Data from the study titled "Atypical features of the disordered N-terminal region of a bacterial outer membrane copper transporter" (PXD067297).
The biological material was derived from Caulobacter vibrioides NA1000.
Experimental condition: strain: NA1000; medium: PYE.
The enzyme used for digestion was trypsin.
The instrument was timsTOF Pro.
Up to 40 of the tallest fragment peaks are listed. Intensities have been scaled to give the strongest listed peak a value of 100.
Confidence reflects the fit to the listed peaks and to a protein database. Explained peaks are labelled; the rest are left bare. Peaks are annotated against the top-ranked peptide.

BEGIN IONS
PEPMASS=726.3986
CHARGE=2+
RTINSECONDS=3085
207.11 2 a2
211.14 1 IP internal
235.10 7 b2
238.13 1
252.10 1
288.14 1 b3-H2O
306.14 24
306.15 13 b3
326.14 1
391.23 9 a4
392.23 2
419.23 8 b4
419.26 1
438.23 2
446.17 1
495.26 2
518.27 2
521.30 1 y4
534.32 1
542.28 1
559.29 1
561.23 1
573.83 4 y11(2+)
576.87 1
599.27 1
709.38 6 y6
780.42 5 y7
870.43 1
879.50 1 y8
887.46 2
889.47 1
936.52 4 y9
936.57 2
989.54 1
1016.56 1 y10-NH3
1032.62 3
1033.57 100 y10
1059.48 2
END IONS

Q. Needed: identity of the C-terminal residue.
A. Residue: lysine (K).

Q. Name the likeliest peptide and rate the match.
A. SFAIPGVASTFNLK - confident

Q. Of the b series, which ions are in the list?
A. b2, b3 and b4.

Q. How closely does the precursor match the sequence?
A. Calculation gives m/z 726.3983, hence an error of +0.4 ppm.